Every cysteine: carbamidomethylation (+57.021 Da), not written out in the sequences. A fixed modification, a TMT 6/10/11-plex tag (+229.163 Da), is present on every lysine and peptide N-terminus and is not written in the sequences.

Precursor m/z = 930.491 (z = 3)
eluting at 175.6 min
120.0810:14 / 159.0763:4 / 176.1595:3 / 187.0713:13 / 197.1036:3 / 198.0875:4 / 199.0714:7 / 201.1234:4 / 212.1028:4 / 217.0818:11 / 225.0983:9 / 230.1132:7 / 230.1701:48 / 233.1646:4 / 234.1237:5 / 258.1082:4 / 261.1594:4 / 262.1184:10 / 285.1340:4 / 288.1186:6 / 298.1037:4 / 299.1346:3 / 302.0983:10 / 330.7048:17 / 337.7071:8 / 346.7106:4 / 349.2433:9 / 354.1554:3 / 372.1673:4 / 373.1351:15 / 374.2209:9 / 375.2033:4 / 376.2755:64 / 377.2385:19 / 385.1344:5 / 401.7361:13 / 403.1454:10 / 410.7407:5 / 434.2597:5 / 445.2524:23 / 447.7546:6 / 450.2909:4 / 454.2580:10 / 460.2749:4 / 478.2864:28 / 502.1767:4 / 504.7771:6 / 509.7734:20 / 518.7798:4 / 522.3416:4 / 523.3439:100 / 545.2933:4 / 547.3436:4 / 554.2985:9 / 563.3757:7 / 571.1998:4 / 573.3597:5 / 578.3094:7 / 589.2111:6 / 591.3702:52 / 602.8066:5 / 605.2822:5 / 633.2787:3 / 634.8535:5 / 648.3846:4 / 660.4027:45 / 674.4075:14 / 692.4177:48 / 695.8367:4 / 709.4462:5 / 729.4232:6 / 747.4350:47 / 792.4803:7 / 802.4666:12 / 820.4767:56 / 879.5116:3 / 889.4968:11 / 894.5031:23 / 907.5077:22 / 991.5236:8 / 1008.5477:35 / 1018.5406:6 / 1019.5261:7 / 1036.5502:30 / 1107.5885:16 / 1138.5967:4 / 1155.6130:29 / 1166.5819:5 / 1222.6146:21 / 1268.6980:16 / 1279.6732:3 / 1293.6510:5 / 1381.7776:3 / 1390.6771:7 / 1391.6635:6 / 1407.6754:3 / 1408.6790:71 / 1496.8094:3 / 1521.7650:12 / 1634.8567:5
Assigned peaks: 376.28 = y1 +K, 523.34 = y2 +F, 660.40 = y3 +H, 330.70 = y3++, 747.44 = y4 +S, 374.22 = y4++, 894.50 = y5 +F, 447.75 = y5++, 1008.55 = y6 +N, 504.78 = y6++, 1155.61 = y7 +F, 578.31 = y7++, 1268.70 = y8 +L, 634.85 = y8++, 1381.78 = y9 +I, 1496.81 = y10 +D, 377.24 = b1 +F, 478.29 = b2 +T, 591.37 = b3 +L, 692.42 = b4 +T, 820.48 = b5 +Q, 907.51 = b6 +S, 1036.55 = b7 +E, 1107.59 = b8 +A, 1222.61 = b9 +D, 1293.65 = b10 +A, 1408.68 = b11 +D, 1521.77 = b12 +I, 1634.86 = b13 +L, 729.42 = y4-H2O, 991.52 = y6-NH3, 1138.60 = y7-NH3, 460.27 = b2-H2O, 573.36 = b3-H2O, 674.41 = b4-H2O, 802.47 = b5-H2O, 889.50 = b6-H2O, 1018.54 = b7-H2O, 1019.53 = b7-NH3, 1390.68 = b11-H2O, 1391.66 = b11-NH3, 349.24 = a1, 450.29 = a2, 563.38 = a3, 792.48 = a5, 879.51 = a6, 159.08 = internal AD-CO, 187.07 = internal AD, 197.10 = internal SH-CO, 199.07 = internal SE-H2O, 212.10 = internal TQ-H2O, 217.08 = internal SE, 225.10 = internal SH, 230.11 = internal TQ, 233.16 = internal LF-CO, 234.12 = internal FN-CO, 258.11 = internal ADA, 261.16 = internal LF, 262.12 = internal FN, 285.13 = internal HF, 288.12 = internal SEA, 302.10 = internal DAD, 354.16 = internal FSH-H2O, 372.17 = internal FSH, 373.14 = internal ADAD, 375.20 = internal LFN, 403.15 = internal SEAD, 120.08 = imm. F, 230.17 = tag ion
Candidate: FTLTQSEADADILFNFSHFK 99%
Modified residues: only the fixed ones
Chemical formula: C124[13C]8H195N27[15N]2O37
Intensity explained: 86%
Bonds covered: 19 of 19
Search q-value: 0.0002
Protein match: Tubulin--tyrosine ligase-like protein 12 (TTLL12, Q14166)
Protein's organism: Homo sapiens
Stretches of unproven order: none

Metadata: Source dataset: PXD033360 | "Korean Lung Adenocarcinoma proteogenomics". Species of origin: Homo sapiens. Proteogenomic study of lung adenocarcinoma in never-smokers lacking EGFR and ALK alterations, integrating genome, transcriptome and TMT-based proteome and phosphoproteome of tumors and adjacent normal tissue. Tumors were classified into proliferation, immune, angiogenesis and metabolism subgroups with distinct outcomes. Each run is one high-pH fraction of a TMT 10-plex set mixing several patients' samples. Sample conditions: material: lung tissue; clinical group: never-smoker lung adenocarcinoma without EGFR or ALK alteration; extract: tryptic peptides, high-pH reversed-phase fraction, global proteome; fraction: 13. Protein cleavage by trypsin. Run on Q Exactive, fragmented with HCD.